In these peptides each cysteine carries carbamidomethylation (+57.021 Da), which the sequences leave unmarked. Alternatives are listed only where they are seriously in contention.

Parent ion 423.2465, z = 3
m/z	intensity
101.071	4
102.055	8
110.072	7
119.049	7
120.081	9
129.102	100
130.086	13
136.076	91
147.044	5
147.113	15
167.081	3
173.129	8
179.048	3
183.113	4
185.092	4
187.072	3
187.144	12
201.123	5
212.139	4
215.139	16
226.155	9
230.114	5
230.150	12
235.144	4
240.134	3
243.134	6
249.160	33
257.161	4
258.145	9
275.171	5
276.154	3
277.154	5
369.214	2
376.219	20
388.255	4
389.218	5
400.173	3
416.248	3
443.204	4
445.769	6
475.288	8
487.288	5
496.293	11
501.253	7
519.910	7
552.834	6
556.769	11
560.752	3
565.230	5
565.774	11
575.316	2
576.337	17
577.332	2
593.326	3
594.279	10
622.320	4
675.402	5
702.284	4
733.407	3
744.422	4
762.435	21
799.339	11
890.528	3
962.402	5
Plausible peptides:
- YITKSVTVTQK [confident, 99%]
PTMs: none; Elemental formula: C57H98N14O18; Monoisotopic mass: 1266.7184 Da; Precursor error: -0.5 ppm; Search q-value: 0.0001; Protein: Neurofilament medium polypeptide (NEFM, P07197); Precursor neutral mass: 1266.718 Da; Residues the ladder does not order: none
Ions assigned: immonium Q (101.071), y1-H2O (129.102), y1-NH3 (130.086), immonium Y (136.076), y1 (147.113), int. VT-CO (173.129), int. VT-H2O (183.113), int. IT-CO (187.144), int. VT (201.123), int. TK-H2O (212.139), int. IT (215.139), int. TQ (230.114), int. TK (230.150), a2 (249.160), y2-H2O (257.161), y2-NH3 (258.145), y2 (275.171), b2 (277.154), y3 (376.219), int. TKSV (416.248), y8++ (445.769), y4 (475.288), y9-H2O++ (487.288), y9++ (496.293), y10++ (552.834), b5-H2O (575.316), y5 (576.337), b5 (593.326), y6 (675.402), y7-H2O (744.422), y7 (762.435), y8 (890.528)

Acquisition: The biological source of the sample is Homo sapiens. Recorded for this sample: material: brain; extract: sarkosyl-insoluble fraction; method: label-free LC-MS/MS, Q Exactive Plus. The proteins underwent trypsin digestion. Fragmentation | HCD.